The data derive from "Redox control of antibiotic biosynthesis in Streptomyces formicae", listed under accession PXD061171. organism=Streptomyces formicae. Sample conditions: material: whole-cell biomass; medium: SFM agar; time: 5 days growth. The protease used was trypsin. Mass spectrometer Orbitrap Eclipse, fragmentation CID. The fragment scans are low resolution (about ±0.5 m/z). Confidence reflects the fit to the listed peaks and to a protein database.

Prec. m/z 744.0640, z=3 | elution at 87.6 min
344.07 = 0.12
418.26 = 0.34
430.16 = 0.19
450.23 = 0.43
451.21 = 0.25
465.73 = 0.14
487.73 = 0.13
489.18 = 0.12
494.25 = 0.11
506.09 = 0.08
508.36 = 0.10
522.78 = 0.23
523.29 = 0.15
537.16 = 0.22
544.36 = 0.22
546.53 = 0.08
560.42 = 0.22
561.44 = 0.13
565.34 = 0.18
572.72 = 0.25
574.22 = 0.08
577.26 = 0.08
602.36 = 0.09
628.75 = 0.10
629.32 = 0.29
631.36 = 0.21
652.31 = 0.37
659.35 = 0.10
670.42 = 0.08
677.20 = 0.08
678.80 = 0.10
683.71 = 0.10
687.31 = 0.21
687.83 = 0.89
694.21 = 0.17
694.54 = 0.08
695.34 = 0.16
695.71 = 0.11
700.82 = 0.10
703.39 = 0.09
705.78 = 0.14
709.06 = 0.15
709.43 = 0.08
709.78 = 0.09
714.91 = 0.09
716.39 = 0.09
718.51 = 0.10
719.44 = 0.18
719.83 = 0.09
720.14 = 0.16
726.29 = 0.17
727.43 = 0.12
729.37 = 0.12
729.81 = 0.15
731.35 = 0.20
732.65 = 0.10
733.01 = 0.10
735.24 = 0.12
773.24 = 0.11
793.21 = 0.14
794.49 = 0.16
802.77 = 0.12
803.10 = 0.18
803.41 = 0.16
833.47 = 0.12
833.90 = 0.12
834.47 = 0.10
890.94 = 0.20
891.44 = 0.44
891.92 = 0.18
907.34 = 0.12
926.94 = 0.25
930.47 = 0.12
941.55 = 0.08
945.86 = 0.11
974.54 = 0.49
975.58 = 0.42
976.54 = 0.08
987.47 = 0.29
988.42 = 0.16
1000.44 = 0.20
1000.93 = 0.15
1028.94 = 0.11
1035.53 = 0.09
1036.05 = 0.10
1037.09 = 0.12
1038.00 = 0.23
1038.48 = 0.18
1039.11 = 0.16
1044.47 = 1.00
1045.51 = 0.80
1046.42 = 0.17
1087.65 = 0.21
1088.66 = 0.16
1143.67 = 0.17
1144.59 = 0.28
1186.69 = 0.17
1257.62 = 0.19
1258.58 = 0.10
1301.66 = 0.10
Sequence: [TMTpro]-IAAADLDLVGGHVEDAFGR
Est. probability: 0.99
Competing matches: n/a
Elemental formula: C92[13C]7H157N25[15N]2O31
Monoisotopic mass: 2229.1714 Da
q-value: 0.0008
Peak identities:
  418.26 b1
  450.23 y4
  494.25 y9^2
  522.78 y10^2
  560.42 b3
  565.34 y5
  628.75 y12^2
  631.36 b4
  719.44 b12^2
  833.47 b14^2
  891.44 b15^2
  930.47 y8
  974.54 b7
  987.47 y9
  988.42 y9 M+1
  1044.47 y10
  1045.51 y10 M+1
  1087.65 b8
  1088.66 b8 M+1
  1186.69 b9